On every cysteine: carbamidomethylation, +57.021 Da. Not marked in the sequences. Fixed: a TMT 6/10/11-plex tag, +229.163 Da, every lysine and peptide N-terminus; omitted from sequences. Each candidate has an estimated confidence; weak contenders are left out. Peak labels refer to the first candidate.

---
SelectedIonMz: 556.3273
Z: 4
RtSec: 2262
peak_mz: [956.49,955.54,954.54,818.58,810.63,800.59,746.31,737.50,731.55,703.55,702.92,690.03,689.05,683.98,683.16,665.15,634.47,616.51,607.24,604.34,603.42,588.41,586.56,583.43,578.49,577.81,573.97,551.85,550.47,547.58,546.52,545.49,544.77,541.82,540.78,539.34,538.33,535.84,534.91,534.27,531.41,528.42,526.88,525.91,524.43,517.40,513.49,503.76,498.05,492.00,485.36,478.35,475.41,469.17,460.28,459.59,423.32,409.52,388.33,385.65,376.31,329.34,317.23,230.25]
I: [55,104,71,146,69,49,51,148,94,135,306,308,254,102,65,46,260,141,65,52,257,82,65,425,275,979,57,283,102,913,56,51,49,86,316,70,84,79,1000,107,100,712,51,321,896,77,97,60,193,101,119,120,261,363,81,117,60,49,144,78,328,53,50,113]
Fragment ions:
m/z 376.31: y1 +K
m/z 475.41: y2 +V
m/z 603.42: y3 +Q
m/z 731.55: y4 +Q
m/z 818.58: y5 +S
m/z 955.54: y6 +H
m/z 478.35: y6^2
m/z 534.91: y7^2 +I
m/z 460.28: b2 +TE
m/z 531.41: b3 +A
m/z 577.81: b6^2 +HKE
m/z 634.47: b7^2 +I
m/z 702.92: b8^2 +H
m/z 469.17: b8^3
m/z 810.63: b10^2 +SQ
m/z 540.78: b10^3
m/z 583.43: b11^3 +Q
m/z 616.51: b12^3 +V
m/z 800.59: y5-H2O
m/z 737.50: b9-H2O^2
m/z 604.34: y3 M+1
m/z 956.49: y6 M+1
Ranking:
1. TEAHKEIHSQQVK: 99%
Modified residues: only the fixed ones
Chemical formula: C89[13C]12H167N24[15N]3O28
Calculated mass: 2221.2788 Da
Share of listed intensity explained: 46%
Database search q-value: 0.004
Protein: Syntaxin-18 (STX18, Q9P2W9)
Organism: Homo sapiens
Precursor neutral mass: 2221.280 Da
Order not shown by the fragments: T1-E2, H4-E6

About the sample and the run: Material from Homo sapiens was analysed. Proteins were digested with trypsin. Instrument: Orbitrap Fusion Lumos (fragmentation by CID). Fragments were measured at unit resolution, so match them within 0.5 m/z.